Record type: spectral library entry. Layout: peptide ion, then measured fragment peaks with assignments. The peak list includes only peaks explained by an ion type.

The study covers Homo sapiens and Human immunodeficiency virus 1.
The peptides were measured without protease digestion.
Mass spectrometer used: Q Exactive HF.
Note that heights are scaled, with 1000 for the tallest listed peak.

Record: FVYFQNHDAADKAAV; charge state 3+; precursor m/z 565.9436
120.08 / 1000 [imm F]
136.08 / 313 [imm Y]
171.11 / 27 [y2-H2O]
189.12 / 33 [y2]
219.15 / 788 [a2]
247.14 / 194 [b2]
386.20 / 29 [internal AADK]
388.26 / 35 [y4]
645.36 / 29 [y7]
760.38 / 32 [y8]
897.44 / 28 [y9]
1011.49 / 51 [y10]
1139.55 / 54 [y11]
1286.62 / 197 [y12]
1432.65 / 70 [y13-NH3]
1449.68 / 483 [y13]
1548.74 / 64 [y14]
Confidence in the match: 0.99

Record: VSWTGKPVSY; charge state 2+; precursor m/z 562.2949
84.08 / 230 [imm K-NH3]
136.08 / 515 [imm Y]
159.09 / 175 [imm W]
159.11 / 63 [a2]
169.10 / 34 [b2-H2O]
182.08 / 1000 [y1]
187.11 / 65 [b2]
269.11 / 82 [y2]
287.17 / 14 [internal TGK]
355.18 / 30 [b3-H2O]
465.23 / 95 [y4]
593.33 / 14 [y5]
650.35 / 95 [y6]
751.40 / 109 [y7]
756.40 / 18 [b7]
920.45 / 47 [y8-NH3]
937.48 / 43 [y8]
1006.50 / 16 [y9-H2O]
1024.51 / 15 [y9]
Confidence in the match: 0.99

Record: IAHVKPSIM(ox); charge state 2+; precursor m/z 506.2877
70.07 / 192 [imm P]
72.08 / 921 [imm V]
84.08 / 144 [imm K-NH3]
86.10 / 248 [imm L/I]
102.05 / 105 [y1-CH4SO]
110.07 / 230 [imm H]
157.13 / 55 [a2]
185.13 / 41 [b2]
279.14 / 26 [y2]
304.18 / 23 [b3-H2O]
421.25 / 60 [b4]
463.22 / 101 [y4]
591.32 / 103 [y5]
690.38 / 166 [y6]
733.43 / 24 [b7]
763.44 / 270 [y7-CH4SO]
809.43 / 68 [y7-H2O]
818.52 / 85 [a8]
827.44 / 1000 [y7]
834.48 / 62 [y8-CH4SO]
846.52 / 25 [b8]
898.48 / 222 [y8]
Confidence in the match: 0.99

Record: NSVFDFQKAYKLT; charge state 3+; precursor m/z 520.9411
120.07 / 70 [y1]
120.08 / 1000 [imm F]
136.08 / 137 [imm Y]
174.09 / 167 [a2]
184.07 / 52 [b2-H2O]
202.08 / 142 [b2]
215.14 / 37 [y2-H2O]
233.15 / 91 [y2]
283.14 / 58 [b3-H2O]
301.15 / 64 [b3]
361.24 / 48 [y3]
362.17 / 31 [internal VFD]
476.29 / 53 [internal AYKL]
491.30 / 38 [internal KAYK]
595.34 / 52 [y5]
723.44 / 83 [y6]
998.57 / 145 [y8]
1113.59 / 176 [y9]
1260.66 / 403 [y10]
1359.73 / 77 [y11]
Confidence in the match: 0.99